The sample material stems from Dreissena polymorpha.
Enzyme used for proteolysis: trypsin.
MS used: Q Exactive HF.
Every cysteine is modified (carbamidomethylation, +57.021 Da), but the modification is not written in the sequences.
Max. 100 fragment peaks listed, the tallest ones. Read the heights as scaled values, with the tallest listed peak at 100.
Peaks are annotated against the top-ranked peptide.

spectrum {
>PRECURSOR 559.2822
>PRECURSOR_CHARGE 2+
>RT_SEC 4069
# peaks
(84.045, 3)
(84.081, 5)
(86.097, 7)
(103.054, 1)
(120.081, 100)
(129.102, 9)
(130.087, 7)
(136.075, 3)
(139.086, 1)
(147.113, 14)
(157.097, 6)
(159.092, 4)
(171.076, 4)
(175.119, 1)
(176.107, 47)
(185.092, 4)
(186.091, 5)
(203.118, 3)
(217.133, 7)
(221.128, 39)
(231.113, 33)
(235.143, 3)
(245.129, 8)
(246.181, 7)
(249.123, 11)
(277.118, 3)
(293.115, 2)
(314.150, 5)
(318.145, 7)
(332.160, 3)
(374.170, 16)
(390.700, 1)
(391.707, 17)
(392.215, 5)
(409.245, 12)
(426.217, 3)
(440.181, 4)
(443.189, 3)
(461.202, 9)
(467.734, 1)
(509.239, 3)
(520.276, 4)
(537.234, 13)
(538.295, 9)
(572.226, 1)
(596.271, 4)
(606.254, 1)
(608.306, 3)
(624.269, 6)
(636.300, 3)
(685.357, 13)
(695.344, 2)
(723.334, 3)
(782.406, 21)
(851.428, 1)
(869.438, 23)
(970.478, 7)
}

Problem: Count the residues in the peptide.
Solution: Residues: 9.

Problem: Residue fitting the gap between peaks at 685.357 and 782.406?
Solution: gap=97.049; residue=proline (P); residue mass=97.053

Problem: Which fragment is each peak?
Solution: y1 +K at 147.113; y2 +V at 246.181; y3 +Y at 409.245; y5 +FE at 685.357; y6 +P at 782.406; y6++ at 391.707; y7 +S at 869.438; y8 +T at 970.478; b2 +FT at 249.123; y1-H2O at 129.102; y1-NH3 at 130.087; y3-NH3 at 392.215; y4-H2O at 520.276; y7-H2O at 851.428; y7-H2O++ at 426.217; b2-H2O at 231.113; b3-H2O at 318.145; a2 at 221.128; SP-CO internal at 157.097; SP internal at 185.092; PF-CO internal at 217.133; PF internal at 245.129; FE internal at 277.118; EY internal at 293.115; SPF-H2O internal at 314.150; SPF internal at 332.160; PFE internal at 374.170; FEY internal at 440.181; SPFE internal at 461.202; PFEY internal at 537.234; PFEYV internal at 636.300; Imm-E-H2O at 84.045; Imm-K-NH3 at 84.081; Imm-F at 120.081; Imm-Y at 136.075

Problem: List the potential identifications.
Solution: FTSPFEYVK
P(correct): 0.99
Lower-ranked matches: none